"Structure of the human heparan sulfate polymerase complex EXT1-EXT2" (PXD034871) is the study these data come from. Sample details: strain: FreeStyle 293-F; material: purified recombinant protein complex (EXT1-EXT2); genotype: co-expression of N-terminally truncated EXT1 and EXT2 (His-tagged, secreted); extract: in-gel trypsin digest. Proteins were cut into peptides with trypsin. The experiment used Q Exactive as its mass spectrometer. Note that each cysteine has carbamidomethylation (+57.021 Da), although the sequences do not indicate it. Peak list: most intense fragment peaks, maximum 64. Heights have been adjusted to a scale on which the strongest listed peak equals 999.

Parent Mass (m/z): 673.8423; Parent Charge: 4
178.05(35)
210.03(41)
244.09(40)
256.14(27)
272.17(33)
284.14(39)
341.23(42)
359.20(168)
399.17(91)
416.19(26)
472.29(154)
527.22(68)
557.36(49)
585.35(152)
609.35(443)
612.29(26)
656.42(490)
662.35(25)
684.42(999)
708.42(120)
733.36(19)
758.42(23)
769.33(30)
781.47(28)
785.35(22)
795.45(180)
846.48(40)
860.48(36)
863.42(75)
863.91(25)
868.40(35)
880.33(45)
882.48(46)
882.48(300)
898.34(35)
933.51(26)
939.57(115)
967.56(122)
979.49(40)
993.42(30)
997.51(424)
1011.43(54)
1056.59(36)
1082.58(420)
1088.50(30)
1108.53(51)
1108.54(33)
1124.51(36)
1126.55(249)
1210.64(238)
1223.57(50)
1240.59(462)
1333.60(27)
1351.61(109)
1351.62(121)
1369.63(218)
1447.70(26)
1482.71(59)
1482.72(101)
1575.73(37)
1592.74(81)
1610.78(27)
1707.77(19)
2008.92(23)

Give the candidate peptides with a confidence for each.
ALRPFVPWDQLENEDSSVHISPR
Estimated confidence: 99%

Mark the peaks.
684.42 [b6] | 656.42 [a6] | 1240.59 [y11] | 609.35 [y5] | 997.51 [y9] | 1082.58 [b9] | 1126.55 [y10] | 1210.64 [b10] | 1369.63 [y12] | 795.45 [y7] | 359.20 [y3] | 472.29 [y4] | 585.35 [b5] | 967.56 [b8] | 1351.62 [y12-H2O] | 708.42 [y6] | 1482.72 [y13] | 399.17 [int. PWD] | 527.22 [int. PWDQ] | 1223.57 [y11-NH3] | 557.36 [a5] | 882.48 [y8] | 341.23 [b3] | 979.49 [y9-H2O] | 244.09 [int. DQ] | 284.14 [int. PW] | 272.17 [y2] | 1108.54 [y10-H2O] | 781.47 [b7] | 256.14 [int. PW-CO] | 1610.78 [y14] | 612.29 [y11-NH3 2+] | 2008.92 [y17]